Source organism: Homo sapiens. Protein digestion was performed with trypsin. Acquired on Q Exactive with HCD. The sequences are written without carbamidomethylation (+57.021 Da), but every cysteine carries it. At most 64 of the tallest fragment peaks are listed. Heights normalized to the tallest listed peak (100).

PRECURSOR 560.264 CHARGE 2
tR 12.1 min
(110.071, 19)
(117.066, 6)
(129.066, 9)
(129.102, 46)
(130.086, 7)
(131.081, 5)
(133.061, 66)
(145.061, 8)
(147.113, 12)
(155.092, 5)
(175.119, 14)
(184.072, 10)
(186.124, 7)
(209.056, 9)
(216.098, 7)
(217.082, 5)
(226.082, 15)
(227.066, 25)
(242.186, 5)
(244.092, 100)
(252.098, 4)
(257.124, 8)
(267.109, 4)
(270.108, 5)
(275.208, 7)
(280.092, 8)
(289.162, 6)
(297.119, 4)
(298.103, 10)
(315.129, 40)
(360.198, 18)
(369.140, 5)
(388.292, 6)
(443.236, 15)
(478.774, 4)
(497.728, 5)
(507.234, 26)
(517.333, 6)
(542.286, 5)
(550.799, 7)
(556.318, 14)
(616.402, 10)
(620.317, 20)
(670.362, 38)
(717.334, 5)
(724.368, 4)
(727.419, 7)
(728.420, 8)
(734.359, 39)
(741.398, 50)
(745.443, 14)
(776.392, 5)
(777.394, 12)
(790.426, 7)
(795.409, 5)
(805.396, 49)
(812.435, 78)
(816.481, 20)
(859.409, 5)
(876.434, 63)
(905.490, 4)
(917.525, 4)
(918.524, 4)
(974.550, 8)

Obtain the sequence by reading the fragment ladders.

Precursor m/z 560.264, charge 2+, neutral mass 1118.513 Da.

y fragments, read from the C-terminus, starting with one water and one proton (19.018):
y1 175.119: +156.101 = R
y2 289.162: +114.043 = N
y3 360.198: +71.036 = A
y4 507.234: +147.036 = M(+15.99)
y5 620.317: +113.083 = L/I
y6 734.359: +114.042 = N
y7 805.396: +71.037 = A
y8 876.434: +71.038 = A
Whole peptide (MH+) minus the last y ion: 243.09 = a gap (could be D + Q, or E + N, or G + W, in either order)

b ladder as read from the N-terminus, with a proton (1.007) as the base:
b2 244.092: +243.085 = a gap (could be D + Q, or E + N, or G + W, in either order)
b3 315.129: +71.037 = A

Combined: [243.085]AANLM[Oxidation]ANR. These steps give only the mass of each gap. L is written for L/I.

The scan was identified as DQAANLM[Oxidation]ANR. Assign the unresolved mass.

243.085 Da is DQ, whose residues add up to 243.086.
Its calculated mass is 1118.514 Da, and the precursor gives 1118.513.

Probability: 99%
Fragment matches:
ion	m/z
b2	244.092
y8-CH4SO	812.435
y8	876.434
y7-CH4SO	741.398
y7	805.396
b3	315.129
y6	734.359
y6-CH4SO	670.362
y4	507.234
b2-NH3	227.066
y5	620.317
y3	360.198
b2-H2O	226.082
y4-CH4SO	443.236
y1	175.119
y5-CH4SO	556.318
b3-NH3	298.103
AAN internal	257.124
a2	216.098
y2	289.162
b4-NH3	369.140
y8-NH3	859.409
y6-NH3	717.334
b3-H2O	297.119
Probable co-eluting peptide: GSGTAEVELKK (2+), giving b2 145.061, y1 147.113, y2 275.208, y3 388.292, y4 517.333, y5 616.402, y6 745.443, y7 816.481, y8 917.525, y9 974.550